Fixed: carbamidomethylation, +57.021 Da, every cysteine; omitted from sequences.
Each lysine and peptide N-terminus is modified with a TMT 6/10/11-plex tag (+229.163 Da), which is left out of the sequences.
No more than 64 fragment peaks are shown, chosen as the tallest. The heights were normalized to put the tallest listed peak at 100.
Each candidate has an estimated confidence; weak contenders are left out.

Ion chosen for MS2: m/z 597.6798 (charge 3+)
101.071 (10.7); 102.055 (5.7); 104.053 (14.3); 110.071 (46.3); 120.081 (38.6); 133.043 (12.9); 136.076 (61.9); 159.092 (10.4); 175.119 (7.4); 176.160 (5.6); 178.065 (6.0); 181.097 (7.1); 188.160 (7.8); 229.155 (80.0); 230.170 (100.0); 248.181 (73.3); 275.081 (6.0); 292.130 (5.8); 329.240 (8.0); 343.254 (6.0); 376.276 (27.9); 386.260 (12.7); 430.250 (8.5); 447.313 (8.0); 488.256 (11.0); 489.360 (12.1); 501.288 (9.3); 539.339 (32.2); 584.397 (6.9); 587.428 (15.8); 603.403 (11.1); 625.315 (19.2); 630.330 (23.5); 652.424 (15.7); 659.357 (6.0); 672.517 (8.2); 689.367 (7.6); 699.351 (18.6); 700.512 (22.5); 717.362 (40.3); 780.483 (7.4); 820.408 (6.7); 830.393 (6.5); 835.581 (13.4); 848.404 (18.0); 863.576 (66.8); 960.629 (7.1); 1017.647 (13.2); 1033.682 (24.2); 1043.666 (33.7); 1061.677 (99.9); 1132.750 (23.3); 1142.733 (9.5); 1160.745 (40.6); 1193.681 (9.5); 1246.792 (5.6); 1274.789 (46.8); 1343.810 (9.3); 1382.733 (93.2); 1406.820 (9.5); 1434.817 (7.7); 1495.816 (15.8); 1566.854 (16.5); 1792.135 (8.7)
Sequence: KIYPTVNCQPL (confident)
Theoretical neutral mass: 1790.0166 Da; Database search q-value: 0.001; Protein: Kininogen-1 (KNG1, P01042); Residues: 363-373; Neutral mass: 1790.018 Da; Specificity: one end was not made by the enzyme; Order not fixed by the main ion series: P10-L11
Ion assignments:
  101.07 immonium Q
  133.04 immonium C(cam)
  136.08 immonium Y
  229.16 y2
  230.17 intact tag
  587.43 b1
  672.52 a2
  700.51 b2
  835.58 a3
  863.58 b3
  960.63 b4
  1033.68 a5
  1043.67 b5-H2O
  1061.68 b5
  1132.75 a6
  1142.73 b6-H2O
  1160.75 b6
  1246.79 a7
  1274.79 b7
  1406.82 a8
  1434.82 b8

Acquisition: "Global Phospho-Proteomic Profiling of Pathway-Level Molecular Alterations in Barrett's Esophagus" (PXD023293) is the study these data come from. Biological source: Homo sapiens. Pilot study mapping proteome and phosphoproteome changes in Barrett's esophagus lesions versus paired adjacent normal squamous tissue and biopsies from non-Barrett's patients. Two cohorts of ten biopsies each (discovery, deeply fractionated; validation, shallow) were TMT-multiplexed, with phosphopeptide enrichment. Sample details: material: esophageal biopsy; multiplexed: Barrett's esophagus, paired adjacent normal and non-Barrett's control biopsies. Peptides were produced with trypsin as the protease. Data acquired on Q Exactive HF-X. The peak lists were processed by MaxQuant, which moves fragments of known charge to their 1+ m/z.